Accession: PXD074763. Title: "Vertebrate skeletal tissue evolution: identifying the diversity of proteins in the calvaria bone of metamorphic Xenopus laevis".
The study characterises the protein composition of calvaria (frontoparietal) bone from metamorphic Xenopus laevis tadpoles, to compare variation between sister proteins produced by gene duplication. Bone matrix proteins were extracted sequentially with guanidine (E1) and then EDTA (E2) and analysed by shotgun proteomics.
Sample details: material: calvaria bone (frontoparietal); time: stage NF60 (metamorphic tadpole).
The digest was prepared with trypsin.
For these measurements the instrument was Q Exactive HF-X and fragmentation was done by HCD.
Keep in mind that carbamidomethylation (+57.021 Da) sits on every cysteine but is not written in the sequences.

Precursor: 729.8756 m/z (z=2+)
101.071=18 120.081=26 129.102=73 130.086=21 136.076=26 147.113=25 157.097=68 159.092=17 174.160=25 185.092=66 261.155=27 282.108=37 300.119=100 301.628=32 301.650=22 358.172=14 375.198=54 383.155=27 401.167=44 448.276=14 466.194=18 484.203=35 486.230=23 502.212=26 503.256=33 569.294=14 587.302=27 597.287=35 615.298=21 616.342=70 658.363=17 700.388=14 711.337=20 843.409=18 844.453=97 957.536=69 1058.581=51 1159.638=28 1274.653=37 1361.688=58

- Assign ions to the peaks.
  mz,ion
147.113,y1 +K
261.155,y2 +N
375.198,y3 +N
503.256,y4 +Q
616.342,y5 +L
844.453,y7 +LD
957.536,y8 +L
1058.581,y9 +T
1159.638,y10 +T
1274.653,y11 +D
1361.688,y12 +S
185.092,b2 +PS
300.119,b3 +D
401.167,b4 +T
502.212,b5 +T
615.298,b6 +L
843.409,b8 +LD
129.102,y1-H2O
130.086,y1-NH3
358.172,y3-NH3
486.230,y4-NH3
282.108,b3-H2O
383.155,b4-H2O
484.203,b5-H2O
597.287,b6-H2O
157.097,a2
587.302,a6
101.071,imm Q

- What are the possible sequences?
  PSDTTLLDLQNNK
ID confidence: 99%
Could also be: none